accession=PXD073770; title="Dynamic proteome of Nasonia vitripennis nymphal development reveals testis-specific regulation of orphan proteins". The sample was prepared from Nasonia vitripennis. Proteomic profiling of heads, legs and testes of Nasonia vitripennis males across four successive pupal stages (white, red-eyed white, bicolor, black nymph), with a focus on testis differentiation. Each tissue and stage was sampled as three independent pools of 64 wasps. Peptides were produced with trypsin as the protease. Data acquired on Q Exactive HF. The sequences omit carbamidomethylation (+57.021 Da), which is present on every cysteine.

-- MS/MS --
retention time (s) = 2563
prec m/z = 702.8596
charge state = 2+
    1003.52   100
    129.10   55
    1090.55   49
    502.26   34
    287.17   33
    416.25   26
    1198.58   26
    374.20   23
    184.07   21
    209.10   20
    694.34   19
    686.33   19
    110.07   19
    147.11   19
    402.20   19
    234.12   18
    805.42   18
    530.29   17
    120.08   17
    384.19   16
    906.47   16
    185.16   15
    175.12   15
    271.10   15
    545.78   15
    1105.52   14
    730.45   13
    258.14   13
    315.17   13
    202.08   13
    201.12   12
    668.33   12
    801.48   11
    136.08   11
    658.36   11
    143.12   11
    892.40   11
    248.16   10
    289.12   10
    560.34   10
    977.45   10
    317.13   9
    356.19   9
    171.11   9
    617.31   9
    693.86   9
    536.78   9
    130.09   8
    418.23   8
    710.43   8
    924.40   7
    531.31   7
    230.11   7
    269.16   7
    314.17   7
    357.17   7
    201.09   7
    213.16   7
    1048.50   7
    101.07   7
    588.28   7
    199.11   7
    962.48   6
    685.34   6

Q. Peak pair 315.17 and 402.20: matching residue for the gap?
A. The spacing comes out at 87.03. That corresponds to serine (S), residue mass 87.03.

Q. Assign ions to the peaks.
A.
mz,ion
147.11,y(1) +K
416.25,y(4) +PTA
530.29,y(5) +N
805.42,y(7) +FQ
906.47,y(8) +T
1003.52,y(9) +P
502.26,y(9)++
1090.55,y(10) +S
545.78,y(10)++
202.08,b(3) +GSG
315.17,b(4) +L
402.20,b(5) +S
129.10,y(1)-H2O
130.09,y(1)-NH3
201.12,y(2)-NH3
536.78,y(10)-H2O++
184.07,b(3)-H2O
384.19,b(5)-H2O
287.17,a(4)
374.20,a(5)
694.34,precursor-NH3++
143.12,int(GL-CO)
171.11,int(GL)
199.11,int(PT)
258.14,int(SGL)
588.28,int(PTFQN)
101.07,Q immonium
120.08,F immonium

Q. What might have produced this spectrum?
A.
* GSGLSPTFQNPTAK: 0.99